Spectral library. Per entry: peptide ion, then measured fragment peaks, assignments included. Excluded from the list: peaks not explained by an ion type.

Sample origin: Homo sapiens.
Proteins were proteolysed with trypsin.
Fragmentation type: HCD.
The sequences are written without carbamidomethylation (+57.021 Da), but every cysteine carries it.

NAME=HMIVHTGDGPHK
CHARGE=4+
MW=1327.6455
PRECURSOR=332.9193
m/z,Relative,ion
104.053,48,immonium M
110.072,999,immonium H
129.102,134,y1-H2O+
130.086,133,y1-NH3+
147.113,169,y1+
191.116,49,y3++
219.627,224,y4++
266.162,53,y2-H2O+
269.107,163,b2+
284.172,52,y2+
309.662,68,b5++
328.417,195,precursor-H2O++++
328.668,89,precursor-H2O++++ iso1
356.175,42,y7++
364.180,104,b3-H2O+
382.191,138,b3+
415.697,66,y8-H2O++
424.703,39,y8++
437.206,91,b8-H2O++
438.246,87,y4+
446.211,130,b8++
474.721,56,b9++
481.260,188,b4+
610.293,78,y6+
711.340,40,y7+
Confidence in the match: very high, 99%